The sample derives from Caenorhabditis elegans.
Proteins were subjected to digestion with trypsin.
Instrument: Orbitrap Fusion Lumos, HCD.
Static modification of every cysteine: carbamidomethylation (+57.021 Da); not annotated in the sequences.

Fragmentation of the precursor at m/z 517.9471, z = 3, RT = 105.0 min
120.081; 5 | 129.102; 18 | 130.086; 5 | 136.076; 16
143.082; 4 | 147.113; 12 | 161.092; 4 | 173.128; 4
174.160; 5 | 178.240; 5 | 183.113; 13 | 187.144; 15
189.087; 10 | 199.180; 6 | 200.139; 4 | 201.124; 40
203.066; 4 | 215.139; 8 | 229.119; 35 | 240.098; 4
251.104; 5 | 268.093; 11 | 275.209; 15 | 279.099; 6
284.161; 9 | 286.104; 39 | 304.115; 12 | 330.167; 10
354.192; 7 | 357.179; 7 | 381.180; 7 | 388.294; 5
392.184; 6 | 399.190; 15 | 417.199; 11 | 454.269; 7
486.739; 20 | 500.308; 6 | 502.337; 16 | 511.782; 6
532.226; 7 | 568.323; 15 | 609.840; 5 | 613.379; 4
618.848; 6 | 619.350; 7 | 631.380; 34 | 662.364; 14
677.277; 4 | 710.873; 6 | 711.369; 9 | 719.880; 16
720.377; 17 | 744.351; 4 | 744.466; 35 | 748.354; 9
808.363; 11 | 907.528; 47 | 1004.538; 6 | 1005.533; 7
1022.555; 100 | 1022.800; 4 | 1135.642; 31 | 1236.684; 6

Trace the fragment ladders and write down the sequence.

Precursor m/z = 517.9471, charge = 3+, neutral mass = 1550.819 Da.

y series, C-terminal residue first, counted from water plus a proton (19.018):
y1 147.113: +128.095 = K
y2 275.209: +128.096 = K
y3 388.294: +113.085 = L/I
y4 502.337: +114.043 = N
y5 631.380: +129.043 = E
y6 744.466: +113.086 = L/I
y7 907.528: +163.062 = Y
y8 1022.555: +115.027 = D
y9 1135.642: +113.087 = L/I
y10 1236.684: +101.042 = T
Last y ion to whole peptide (MH+): 315.14 = an unassigned stretch

b ladder, read from the N-terminal end, beginning with a proton (1.007):
b2 229.119: +228.112 = perhaps D + L/I, or E + V, or M + P (order unknown)
b4 417.199: +188.080 = perhaps G + M, or S + T (order unknown)

b 229.119 plus y 1236.684 differs from the neutral mass plus two protons by 87.03 = S

Result: <gap 228.112>STLDYLENLKK, incomplete where a mass is shown. L is written for L/I.

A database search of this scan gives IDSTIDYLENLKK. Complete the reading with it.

228.112 = ID (calculated 228.111)
Calculated mass 1550.819 Da; observed 1550.819 Da.

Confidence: high
Peak assignments: 129.102 y1-18 | 130.086 y1-17 | 136.076 imm Y | 147.113 y1 | 161.092 internal ST-28 | 187.144 internal TI-28 | 189.087 internal ST | 201.124 a2 | 203.066 internal DS | 215.139 internal TI | 229.119 b2 | 251.104 internal DY-28 | 275.209 y2 | 279.099 internal DY | 286.104 internal DST-18 | 304.115 internal DST | 330.167 internal TID | 357.179 internal LEN | 388.294 y3 | 392.184 internal IDY | 399.190 b4-18 | 417.199 b4 | 454.269 y7^2 | 502.337 y4 | 511.782 y8^2 | 568.323 y9^2 | 609.840 y10-18^2 | 618.848 y10^2 | 619.350 y10^2 isotope | 631.380 y5 | 662.364 y11^2 | 710.873 y12-18^2 | 711.369 y12-17^2 | 719.880 y12^2 | 720.377 y12^2 isotope | 744.466 y6 | 907.528 y7 | 1004.538 y8-18 | 1005.533 y8-17 | 1022.555 y8 | 1135.642 y9 | 1236.684 y10